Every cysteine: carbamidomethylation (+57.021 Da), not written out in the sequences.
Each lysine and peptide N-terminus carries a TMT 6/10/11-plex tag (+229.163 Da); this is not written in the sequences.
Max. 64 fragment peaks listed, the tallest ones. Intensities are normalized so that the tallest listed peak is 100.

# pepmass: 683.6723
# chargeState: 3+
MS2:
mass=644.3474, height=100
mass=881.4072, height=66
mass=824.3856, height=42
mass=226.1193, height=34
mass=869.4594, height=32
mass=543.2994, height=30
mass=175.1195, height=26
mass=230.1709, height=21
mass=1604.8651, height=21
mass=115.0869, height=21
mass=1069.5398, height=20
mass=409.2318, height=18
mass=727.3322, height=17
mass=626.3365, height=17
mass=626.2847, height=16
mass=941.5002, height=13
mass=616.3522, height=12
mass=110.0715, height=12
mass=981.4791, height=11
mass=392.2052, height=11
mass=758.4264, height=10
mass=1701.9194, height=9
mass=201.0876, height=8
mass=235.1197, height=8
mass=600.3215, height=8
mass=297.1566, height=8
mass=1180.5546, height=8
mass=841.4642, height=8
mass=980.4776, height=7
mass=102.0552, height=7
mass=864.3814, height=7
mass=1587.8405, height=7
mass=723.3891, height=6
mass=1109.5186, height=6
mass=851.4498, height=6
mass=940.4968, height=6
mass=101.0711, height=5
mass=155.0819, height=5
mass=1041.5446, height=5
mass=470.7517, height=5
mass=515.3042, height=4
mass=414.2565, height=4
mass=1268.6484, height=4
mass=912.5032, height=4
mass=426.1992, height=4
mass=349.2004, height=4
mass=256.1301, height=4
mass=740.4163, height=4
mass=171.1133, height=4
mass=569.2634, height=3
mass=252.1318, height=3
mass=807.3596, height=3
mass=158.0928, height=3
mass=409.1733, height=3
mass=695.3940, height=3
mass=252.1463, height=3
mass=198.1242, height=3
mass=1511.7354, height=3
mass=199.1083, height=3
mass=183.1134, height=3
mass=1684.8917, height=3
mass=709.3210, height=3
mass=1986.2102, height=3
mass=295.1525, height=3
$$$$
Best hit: PSETPQAEVGPTGCPHR (99%)
Calculated monoisotopic mass: 2047.9948 Da | Matched intensity: 82% | Bond coverage: 13 of 16
Identified fragments: 101.0711: imm Q; 102.0552: imm E; 110.0715: imm H; 155.0819: internal GP; 158.0928: y1-NH3; 171.1133: internal TP-CO; 175.1195: y1; 198.1242: internal PQ-CO; 199.1083: internal TP; 201.0876: internal AE; 226.1193: internal PQ; 230.1709: tag ion; 235.1197: internal PH; 256.1301: internal GPT; 295.1525: y2-NH3; 297.1566: internal PQA; 392.2052: y3-NH3; 409.2318: y3; 414.2565: b2; 426.1992: internal PQAE; 515.3042: a3; 543.2994: b3; 569.2634: y4; 616.3522: a4; 626.2847: y5; 626.3365: b4-H2O; 644.3474: b4; 709.3210: y6-H2O; 723.3891: b5-H2O; 727.3322: y6; 807.3596: y7-NH3; 824.3856: y7; 841.4642: a6; 851.4498: b6-H2O; 864.3814: y8-NH3; 869.4594: b6; 881.4072: y8; 912.5032: a7; 940.4968: b7; 980.4776: y9; 1041.5446: a8; 1069.5398: b8; 1109.5186: y10; 1180.5546: y11

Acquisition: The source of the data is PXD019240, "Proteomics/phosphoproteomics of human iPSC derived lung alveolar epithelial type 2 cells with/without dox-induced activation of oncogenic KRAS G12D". This one is from Homo sapiens. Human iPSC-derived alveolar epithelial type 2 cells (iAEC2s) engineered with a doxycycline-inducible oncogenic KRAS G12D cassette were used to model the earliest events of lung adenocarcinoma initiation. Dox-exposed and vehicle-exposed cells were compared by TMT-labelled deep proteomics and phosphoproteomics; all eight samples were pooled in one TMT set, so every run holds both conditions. Sample conditions: strain: iPSC line with NKX2-1 GFP and SFTPC tdTomato reporters; material: iPSC-derived alveolar epithelial type 2 cells; genotype: doxycycline-inducible KRAS G12D in AAVS1; extract: whole proteome; tmt mix: doxycycline vs vehicle. enzyme=trypsin. Acquisition was done on Q Exactive HF-X. The peak lists were processed by MaxQuant, which moves fragments of known charge to their 1+ m/z.